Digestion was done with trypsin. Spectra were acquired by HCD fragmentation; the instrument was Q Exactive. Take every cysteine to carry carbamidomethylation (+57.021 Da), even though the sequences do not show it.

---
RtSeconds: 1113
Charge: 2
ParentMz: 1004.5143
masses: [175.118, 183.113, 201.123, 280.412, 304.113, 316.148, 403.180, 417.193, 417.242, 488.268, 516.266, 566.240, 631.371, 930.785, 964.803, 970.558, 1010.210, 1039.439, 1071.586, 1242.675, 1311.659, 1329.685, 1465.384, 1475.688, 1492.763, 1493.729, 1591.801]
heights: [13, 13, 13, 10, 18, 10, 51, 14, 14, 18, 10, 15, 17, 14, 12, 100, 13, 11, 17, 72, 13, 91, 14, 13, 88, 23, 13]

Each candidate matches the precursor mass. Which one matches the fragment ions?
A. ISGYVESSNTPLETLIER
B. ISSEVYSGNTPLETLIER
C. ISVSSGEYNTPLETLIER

ISSEVYSGNTPLETLIER (B).

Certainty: near certain
Peaks accounted for: 970.558 is y8, 1329.685 is y12, 1492.763 is y13, 1242.675 is y11, 403.180 is int(SSEV), 488.268 is a5, 304.113 is int(SSE), 1071.586 is y9, 631.371 is y5, 417.193 is b4, 417.242 is y3, 1591.801 is b15, 175.118 is y1, 183.113 is b2-H2O, 201.123 is b2, 516.266 is b5, 316.148 is int(SEV)